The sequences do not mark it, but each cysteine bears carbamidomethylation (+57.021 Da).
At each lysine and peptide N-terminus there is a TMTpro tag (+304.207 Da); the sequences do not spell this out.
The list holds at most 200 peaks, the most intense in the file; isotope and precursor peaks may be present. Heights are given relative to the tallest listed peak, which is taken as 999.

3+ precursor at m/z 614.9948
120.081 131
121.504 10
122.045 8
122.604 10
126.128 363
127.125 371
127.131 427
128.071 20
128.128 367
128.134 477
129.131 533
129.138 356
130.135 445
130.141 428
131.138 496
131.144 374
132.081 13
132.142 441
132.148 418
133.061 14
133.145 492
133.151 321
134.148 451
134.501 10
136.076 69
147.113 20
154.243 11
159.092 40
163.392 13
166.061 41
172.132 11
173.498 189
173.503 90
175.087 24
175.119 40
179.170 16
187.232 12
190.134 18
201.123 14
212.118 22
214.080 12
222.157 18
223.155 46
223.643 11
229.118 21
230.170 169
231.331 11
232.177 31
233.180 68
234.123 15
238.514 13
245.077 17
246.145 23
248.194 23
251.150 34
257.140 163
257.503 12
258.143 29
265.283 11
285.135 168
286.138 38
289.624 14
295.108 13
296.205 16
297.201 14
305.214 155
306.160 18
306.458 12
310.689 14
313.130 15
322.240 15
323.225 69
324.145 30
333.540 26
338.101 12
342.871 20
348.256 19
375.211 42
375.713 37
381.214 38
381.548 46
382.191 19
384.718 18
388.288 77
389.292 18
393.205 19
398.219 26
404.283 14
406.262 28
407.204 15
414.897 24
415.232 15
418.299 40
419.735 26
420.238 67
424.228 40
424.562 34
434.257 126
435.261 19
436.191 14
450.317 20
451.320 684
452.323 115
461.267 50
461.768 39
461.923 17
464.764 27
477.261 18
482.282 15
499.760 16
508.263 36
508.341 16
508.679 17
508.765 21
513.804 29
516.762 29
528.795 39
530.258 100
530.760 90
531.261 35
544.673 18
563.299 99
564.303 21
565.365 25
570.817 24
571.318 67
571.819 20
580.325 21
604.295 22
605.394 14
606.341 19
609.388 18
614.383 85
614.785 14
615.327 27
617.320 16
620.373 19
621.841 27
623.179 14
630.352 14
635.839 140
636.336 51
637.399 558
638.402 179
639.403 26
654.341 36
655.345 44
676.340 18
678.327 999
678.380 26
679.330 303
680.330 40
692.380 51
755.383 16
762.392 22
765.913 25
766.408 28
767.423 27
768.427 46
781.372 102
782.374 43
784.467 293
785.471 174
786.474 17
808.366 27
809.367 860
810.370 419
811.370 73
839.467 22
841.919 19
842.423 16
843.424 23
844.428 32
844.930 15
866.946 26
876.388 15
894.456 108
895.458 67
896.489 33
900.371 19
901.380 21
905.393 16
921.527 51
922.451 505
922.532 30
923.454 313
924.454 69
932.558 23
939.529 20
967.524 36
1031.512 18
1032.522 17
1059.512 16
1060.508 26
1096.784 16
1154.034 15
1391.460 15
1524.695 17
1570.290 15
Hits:
#1 EEDMIHFWK 99%
Chemical formula: C73[13C]14H129N15[15N]4O22S; Neutral mass: 1841.963 Da; Residues the ladder does not order: none
Annotated peaks: y1 451.320 | y2 637.399 | y3 784.467 | y4 921.527 | y4++ 461.267 | b1 434.257 | b2 563.299 | b3 678.327 | b4 809.367 | b5 922.451 | b6 1059.512 | b6++ 530.258 | y2-NH3 620.373 | y2-NH3++ 310.689 | a1 406.262 | a4 781.372 | a5 894.456 | a6 1031.512 | internal-IH-CO 223.155 | internal-ED 245.077 | internal-IH 251.150 | internal-HF-CO 257.140 | internal-HF 285.135 | internal-MIH 382.191 | internal-IHF 398.219 | Imm-F 120.081 | Imm-W 159.092 | cleaved tag 305.214 | tag reporter 126.128 | tag reporter 127.125 | tag reporter 127.131 | tag reporter 128.128 | tag reporter 128.134 | tag reporter 129.131 | tag reporter 129.138 | tag reporter 130.135 | tag reporter 130.141 | tag reporter 131.138 | tag reporter 131.144 | tag reporter 132.142 | tag reporter 132.148 | tag reporter 133.145 | tag reporter 133.151 | tag reporter 134.148 | internal-HF-CO isotope 258.143 | internal-HF isotope 286.138 | b1 isotope 435.261 | y1 isotope 452.323 | y4++ isotope 461.768 | b6++ isotope 530.760 | b6++ 2nd isotope 531.261 | b2 isotope 564.303 | y2 isotope 638.402 | y2 2nd isotope 639.403 | b3 isotope 679.330 | b3 2nd isotope 680.330 | a4 isotope 782.374 | y3 isotope 785.471 | y3 2nd isotope 786.474 | b4 isotope 810.370 | b4 2nd isotope 811.370 | a5 isotope 895.458 | y4 isotope 922.532 | b5 isotope 923.454 | b5 2nd isotope 924.454 | a6 isotope 1032.522

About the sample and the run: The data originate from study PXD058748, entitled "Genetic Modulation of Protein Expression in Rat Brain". The sample is from Rattus norvegicus. Conditions of this sample: material: whole brain. Enzyme: trypsin. MS instrument: Orbitrap Fusion | fragmentation: HCD.